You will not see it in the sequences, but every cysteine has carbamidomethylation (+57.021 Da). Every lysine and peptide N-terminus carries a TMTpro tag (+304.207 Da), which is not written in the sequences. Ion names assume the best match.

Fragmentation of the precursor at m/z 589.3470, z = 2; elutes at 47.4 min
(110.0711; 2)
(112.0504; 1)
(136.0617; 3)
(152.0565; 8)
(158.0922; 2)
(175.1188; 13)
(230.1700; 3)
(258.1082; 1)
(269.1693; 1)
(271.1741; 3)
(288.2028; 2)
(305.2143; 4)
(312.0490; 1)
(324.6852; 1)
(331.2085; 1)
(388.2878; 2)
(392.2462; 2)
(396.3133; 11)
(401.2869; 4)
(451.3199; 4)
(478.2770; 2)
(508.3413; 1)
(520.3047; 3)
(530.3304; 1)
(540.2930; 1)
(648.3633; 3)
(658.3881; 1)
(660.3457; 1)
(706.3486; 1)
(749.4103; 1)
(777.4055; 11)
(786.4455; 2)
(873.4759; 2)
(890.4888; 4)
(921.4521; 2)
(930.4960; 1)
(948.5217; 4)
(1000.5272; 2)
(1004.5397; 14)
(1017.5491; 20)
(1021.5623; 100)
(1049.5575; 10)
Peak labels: {"175.1188": "y1 +R", "288.2028": "y2 +L", "401.2869": "y3 +I", "530.3304": "y4 +E", "658.3881": "y5 +Q", "786.4455": "y6 +Q", "392.2462": "b1 +S", "520.3047": "b2 +Q", "648.3633": "b3 +Q", "777.4055": "b4 +E", "890.4888": "b5 +I", "158.0922": "y1-NH3", "271.1741": "y2-NH3", "749.4103": "a4", "305.2143": "whole tag"}
Best hit: SQQEILR
ID confidence: near certain
Modified residues: only the fixed ones
Formula: C44[13C]7H89N13[15N]2O16
Calculated mass: 1176.6787 Da
Bond coverage: 6 of 6
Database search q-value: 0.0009
Observed mass: 1176.679 Da

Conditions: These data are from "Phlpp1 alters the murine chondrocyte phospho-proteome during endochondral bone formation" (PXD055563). Taxon: Mus musculus. Enzyme used for proteolysis: trypsin. Spectra from Orbitrap Fusion Lumos.